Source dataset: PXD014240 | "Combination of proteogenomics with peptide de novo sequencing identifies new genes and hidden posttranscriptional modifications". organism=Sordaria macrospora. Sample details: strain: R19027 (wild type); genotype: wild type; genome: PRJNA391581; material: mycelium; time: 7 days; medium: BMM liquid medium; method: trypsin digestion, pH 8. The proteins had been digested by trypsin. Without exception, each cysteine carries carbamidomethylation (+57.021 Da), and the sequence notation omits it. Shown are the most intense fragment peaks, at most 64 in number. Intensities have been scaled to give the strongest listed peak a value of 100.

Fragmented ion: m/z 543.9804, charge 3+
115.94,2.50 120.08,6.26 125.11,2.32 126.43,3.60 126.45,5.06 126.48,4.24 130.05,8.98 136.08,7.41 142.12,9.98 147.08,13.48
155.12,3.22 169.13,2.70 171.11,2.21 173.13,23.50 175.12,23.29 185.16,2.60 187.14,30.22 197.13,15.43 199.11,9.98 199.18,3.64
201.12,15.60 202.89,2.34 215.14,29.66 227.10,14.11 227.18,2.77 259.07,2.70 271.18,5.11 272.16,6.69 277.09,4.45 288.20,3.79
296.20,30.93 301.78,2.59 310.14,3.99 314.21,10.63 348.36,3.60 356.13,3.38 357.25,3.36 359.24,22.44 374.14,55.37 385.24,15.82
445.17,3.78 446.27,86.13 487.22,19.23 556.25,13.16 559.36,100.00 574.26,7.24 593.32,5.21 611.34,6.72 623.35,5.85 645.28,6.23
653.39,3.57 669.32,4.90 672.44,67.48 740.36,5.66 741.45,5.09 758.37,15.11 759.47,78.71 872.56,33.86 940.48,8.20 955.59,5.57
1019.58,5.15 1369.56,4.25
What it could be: {"LTVAPEM[Oxidation]LSLLSALR": "99%"}
Modifications: oxidation on M7
Chemical formula: C72H128N18O22S
Calculated mass: 1628.9171 Da
Cleavages seen: 12 of 14
Protein match: Phosphomannomutase (SMACR_00611, A0A8S8ZKK7)
Position in protein: 32-46
Residues the ladder does not order: L1-T2, P5-E6
Explained peaks: 175.12 y1+ | 288.20 y2+ | 359.24 y3+ | 446.27 y4+ | 559.36 y5+ | 672.44 y6+ | 759.47 y7+ | 872.56 y8+ | 1019.58 y9+ | 623.35 y11++ | 215.14 b2+ | 314.21 b3+ | 385.24 b4+ | 611.34 b6+ | 758.37 b7+ | 271.18 y2-NH3+ | 955.59 y9-CH4SO+ | 197.13 b2-H2O+ | 296.20 b3-H2O+ | 740.36 b7-H2O+ | 940.48 b9-H2O+ | 187.14 a2+ | 357.25 a4+ | 171.11 int(VA) | 173.13 int(TV-CO) | 199.11 int(PE-CO) | 199.18 int(LL-CO) | 201.12 int(TV) | 227.10 int(PE) | 227.18 int(LL) | 259.07 int(EM[Oxidation]-H2O) | 272.16 int(TVA) | 277.09 int(EM[Oxidation]) | 356.13 int(PEM[Oxidation]-H2O) | 374.14 int(PEM[Oxidation]) | 445.17 int(APEM[Oxidation]) | 487.22 int(PEM[Oxidation]L) | 574.26 int(PEM[Oxidation]LS)